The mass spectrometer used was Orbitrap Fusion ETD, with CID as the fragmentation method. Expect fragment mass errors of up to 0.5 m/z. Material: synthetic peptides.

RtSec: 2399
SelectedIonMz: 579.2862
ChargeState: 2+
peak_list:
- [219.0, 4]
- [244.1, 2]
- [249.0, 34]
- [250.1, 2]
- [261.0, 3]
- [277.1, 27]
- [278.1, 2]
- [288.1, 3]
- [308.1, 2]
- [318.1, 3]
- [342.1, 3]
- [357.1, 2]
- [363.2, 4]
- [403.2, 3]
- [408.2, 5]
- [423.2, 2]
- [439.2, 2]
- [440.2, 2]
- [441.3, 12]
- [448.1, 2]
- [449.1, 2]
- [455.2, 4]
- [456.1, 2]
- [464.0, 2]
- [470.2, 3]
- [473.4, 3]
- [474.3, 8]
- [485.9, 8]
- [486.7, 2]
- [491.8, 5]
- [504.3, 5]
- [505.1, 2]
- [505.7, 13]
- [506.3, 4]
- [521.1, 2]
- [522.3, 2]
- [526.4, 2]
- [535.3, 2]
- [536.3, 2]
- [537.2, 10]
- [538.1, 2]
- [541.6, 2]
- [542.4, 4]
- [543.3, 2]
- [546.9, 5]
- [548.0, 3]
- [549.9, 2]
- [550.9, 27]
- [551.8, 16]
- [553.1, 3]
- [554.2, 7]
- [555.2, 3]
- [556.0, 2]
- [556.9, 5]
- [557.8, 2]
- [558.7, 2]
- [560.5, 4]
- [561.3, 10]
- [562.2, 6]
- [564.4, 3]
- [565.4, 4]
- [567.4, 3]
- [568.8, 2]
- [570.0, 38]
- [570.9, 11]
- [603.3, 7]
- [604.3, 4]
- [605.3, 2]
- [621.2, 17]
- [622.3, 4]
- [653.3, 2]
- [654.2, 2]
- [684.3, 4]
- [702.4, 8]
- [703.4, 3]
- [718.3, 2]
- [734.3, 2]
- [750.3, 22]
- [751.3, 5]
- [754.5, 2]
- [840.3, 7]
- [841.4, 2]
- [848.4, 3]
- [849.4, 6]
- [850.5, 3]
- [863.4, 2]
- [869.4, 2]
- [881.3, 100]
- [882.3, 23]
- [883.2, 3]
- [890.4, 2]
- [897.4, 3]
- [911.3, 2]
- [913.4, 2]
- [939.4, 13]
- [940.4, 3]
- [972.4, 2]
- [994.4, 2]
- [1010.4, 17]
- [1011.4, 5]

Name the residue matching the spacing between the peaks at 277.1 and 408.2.
The distance between the peaks is 131.1, which fits the residue mass of methionine (M), 131.0.

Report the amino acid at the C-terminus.
It is glutamate (E).

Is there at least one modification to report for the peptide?
None.

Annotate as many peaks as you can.
- 219.0: y2 +AE
- 318.1: y3 +V
- 474.3: y4 +R
- 621.2: y5 +F
- 750.3: y6 +E
- 881.3: y7 +M
- 441.3: y7++
- 277.1: b2 +YI
- 408.2: b3 +M
- 537.2: b4 +E
- 684.3: b5 +F
- 840.3: b6 +R
- 939.4: b7 +V
- 1010.4: b8 +A
- 505.7: b8++
- 603.3: y5-H2O
- 863.4: y7-H2O
- 249.0: a2
- 570.0: prec-H2O++
- 538.1: b4 isotope
- 622.3: y5 isotope
- 751.3: y6 isotope
- 841.4: b6 isotope
- 882.3: y7 isotope
- 940.4: b7 isotope
- 1011.4: b8 isotope

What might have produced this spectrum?
1. YIMEFRVAE (99%)

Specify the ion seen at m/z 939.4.
m/z 939.4 is due to b7, that is, the first 7 residues (YIMEFRV), charge 1+.

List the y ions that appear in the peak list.
y2, y3, y4, y5, y6 and y7.

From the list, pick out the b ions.
b2, b3, b4, b5, b6, b7 and b8.